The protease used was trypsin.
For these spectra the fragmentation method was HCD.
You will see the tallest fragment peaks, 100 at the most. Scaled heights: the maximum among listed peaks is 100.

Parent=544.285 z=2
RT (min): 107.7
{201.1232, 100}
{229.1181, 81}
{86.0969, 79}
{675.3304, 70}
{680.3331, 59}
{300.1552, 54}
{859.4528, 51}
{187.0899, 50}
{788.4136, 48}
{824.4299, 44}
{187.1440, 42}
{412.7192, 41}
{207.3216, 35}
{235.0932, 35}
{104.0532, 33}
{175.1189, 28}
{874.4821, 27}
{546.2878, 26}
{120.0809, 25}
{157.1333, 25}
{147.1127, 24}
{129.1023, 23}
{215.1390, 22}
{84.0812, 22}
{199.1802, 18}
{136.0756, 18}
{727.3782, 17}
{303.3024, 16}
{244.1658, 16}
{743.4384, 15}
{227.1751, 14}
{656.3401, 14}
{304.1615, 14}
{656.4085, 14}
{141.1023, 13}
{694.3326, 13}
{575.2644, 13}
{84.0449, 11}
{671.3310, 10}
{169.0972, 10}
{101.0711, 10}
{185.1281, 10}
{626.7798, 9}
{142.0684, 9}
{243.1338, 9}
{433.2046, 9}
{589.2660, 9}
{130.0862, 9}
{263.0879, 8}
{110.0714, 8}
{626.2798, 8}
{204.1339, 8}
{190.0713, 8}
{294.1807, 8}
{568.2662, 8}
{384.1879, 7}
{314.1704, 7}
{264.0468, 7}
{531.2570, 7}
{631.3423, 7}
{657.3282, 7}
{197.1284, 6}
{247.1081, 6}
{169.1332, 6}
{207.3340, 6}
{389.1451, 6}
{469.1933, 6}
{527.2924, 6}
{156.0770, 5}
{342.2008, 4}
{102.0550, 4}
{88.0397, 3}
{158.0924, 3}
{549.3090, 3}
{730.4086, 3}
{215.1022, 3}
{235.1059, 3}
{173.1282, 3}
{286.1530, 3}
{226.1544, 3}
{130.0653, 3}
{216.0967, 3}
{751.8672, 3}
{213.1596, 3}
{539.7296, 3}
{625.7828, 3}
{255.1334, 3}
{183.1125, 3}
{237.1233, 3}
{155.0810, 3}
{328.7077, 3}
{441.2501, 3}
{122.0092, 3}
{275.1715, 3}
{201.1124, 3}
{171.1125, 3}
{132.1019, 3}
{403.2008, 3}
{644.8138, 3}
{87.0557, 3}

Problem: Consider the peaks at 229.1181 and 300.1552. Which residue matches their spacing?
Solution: The step is 71.0371; alanine (A) has residue mass 71.0371 and matches it.

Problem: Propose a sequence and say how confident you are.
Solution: DLAIEIEER
Confidence: 99%

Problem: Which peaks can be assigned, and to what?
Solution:
m/z 175.1189: y1
m/z 304.1615: y2
m/z 433.2046: y3
m/z 546.2878: y4
m/z 675.3304: y5
m/z 788.4136: y6
m/z 859.4528: y7
m/z 229.1181: b2
m/z 300.1552: b3
m/z 158.0924: y1-NH3
m/z 286.1530: y2-H2O
m/z 88.0397: a1
m/z 201.1232: a2
m/z 314.1704: int(AIE)
m/z 84.0449: imm(E-H2O)
m/z 86.0969: imm(L/I)
m/z 102.0550: imm(E)